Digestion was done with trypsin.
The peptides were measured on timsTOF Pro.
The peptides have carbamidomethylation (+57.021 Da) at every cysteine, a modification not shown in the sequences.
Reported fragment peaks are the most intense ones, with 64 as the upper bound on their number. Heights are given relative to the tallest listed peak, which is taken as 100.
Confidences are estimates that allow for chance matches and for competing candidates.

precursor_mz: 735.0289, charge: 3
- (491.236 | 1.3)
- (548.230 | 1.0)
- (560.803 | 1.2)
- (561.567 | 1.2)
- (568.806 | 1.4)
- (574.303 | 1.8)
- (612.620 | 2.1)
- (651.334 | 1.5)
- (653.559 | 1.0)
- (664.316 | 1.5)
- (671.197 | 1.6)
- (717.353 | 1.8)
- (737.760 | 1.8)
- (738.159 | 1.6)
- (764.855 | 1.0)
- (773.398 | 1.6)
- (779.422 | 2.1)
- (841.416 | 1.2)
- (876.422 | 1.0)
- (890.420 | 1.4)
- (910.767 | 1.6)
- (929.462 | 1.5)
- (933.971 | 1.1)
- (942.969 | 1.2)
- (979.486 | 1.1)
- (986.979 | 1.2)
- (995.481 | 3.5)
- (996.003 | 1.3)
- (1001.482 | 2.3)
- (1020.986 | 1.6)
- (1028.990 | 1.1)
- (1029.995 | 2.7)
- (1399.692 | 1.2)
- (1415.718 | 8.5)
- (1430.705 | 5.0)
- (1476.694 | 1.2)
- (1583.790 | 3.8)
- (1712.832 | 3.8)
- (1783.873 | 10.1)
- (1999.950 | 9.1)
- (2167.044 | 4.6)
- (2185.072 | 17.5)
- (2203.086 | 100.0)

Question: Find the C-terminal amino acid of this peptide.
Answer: Lysine, written K.

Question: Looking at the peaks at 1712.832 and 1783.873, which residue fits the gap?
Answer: The residue mass of alanine (A) is 71.037, which matches the gap of 71.041.

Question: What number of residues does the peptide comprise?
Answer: It has 21 residues.

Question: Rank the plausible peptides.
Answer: GRPIYADAFRPGNPAEATDGK
ID confidence: 0.99

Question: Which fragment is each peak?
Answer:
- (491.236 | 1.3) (y5)
- (548.230 | 1.0) (?)
- (560.803 | 1.2) (?)
- (561.567 | 1.2) (?)
- (568.806 | 1.4) (?)
- (574.303 | 1.8) (b10 2+)
- (612.620 | 2.1) (?)
- (651.334 | 1.5) (b12 2+)
- (653.559 | 1.0) (?)
- (664.316 | 1.5) (?)
- (671.197 | 1.6) (?)
- (717.353 | 1.8) (?)
- (737.760 | 1.8) (?)
- (738.159 | 1.6) (?)
- (764.855 | 1.0) (y15-NH3 2+)
- (773.398 | 1.6) (b7)
- (779.422 | 2.1) (?)
- (841.416 | 1.2) (?)
- (876.422 | 1.0) (?)
- (890.420 | 1.4) (y17 2+)
- (910.767 | 1.6) (?)
- (929.462 | 1.5) (?)
- (933.971 | 1.1) (b18-H2O 2+)
- (942.969 | 1.2) (b18 2+)
- (979.486 | 1.1) (?)
- (986.979 | 1.2) (y19-NH3 2+)
- (995.481 | 3.5) (y19 2+)
- (996.003 | 1.3) (?)
- (1001.482 | 2.3) (?)
- (1020.986 | 1.6) (?)
- (1028.990 | 1.1) (b20 2+)
- (1029.995 | 2.7) (?)
- (1399.692 | 1.2) (?)
- (1415.718 | 8.5) (b13)
- (1430.705 | 5.0) (y14)
- (1476.694 | 1.2) (?)
- (1583.790 | 3.8) (b15)
- (1712.832 | 3.8) (b16)
- (1783.873 | 10.1) (b17)
- (1999.950 | 9.1) (b19)
- (2167.044 | 4.6) (?)
- (2185.072 | 17.5) (?)
- (2203.086 | 100.0) (p)

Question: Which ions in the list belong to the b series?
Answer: b7, b10, b12, b13, b15, b16, b17, b18, b19 and b20.